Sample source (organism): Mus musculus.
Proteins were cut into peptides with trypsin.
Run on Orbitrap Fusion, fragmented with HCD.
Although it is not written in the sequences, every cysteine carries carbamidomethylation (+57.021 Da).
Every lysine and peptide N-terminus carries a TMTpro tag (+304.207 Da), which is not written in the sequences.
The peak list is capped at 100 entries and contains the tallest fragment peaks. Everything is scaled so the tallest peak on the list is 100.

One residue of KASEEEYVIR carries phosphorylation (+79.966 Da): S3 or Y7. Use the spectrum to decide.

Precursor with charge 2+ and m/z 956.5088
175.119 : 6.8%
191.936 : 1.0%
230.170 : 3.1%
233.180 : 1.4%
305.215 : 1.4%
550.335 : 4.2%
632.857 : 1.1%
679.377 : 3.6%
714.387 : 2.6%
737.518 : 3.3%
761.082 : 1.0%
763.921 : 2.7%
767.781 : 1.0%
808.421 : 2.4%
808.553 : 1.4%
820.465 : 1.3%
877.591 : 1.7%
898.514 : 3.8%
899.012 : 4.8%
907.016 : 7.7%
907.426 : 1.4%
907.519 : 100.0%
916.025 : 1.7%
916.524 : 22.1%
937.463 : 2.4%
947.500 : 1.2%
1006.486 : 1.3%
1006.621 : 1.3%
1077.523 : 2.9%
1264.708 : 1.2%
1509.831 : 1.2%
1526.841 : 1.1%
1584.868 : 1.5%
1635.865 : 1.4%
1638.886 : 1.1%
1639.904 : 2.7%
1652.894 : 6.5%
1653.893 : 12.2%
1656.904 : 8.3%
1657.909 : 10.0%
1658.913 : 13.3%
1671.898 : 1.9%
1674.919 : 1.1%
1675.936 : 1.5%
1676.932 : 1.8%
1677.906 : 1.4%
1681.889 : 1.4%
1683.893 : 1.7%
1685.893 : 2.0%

The modification lies on S3, hence KAS[+79.9663]EEEYVIR. Fits S3, not Y7: y4 at 550.335, y5 at 679.377 and y7 at 937.463.

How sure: confident
Peak annotations: y1 at 175.12, cleaved tag at 305.22, y4 at 550.34, b6-H3PO4++ at 632.86, y5 at 679.38, b7-H3PO4++ at 714.39, b1 at 737.52, b8-H3PO4++ at 763.92, y6 at 808.42, b2 at 808.55, b9-H3PO4++ at 820.47, parent-H3PO4++ at 907.52, y7 at 937.46, parent-H2O++ at 947.50, y8-H3PO4 at 1006.49, b4-H3PO4 at 1006.62, y9-H3PO4 at 1077.52, b6-H3PO4 at 1264.71, b8-H3PO4 at 1526.84, b9-H3PO4 at 1639.90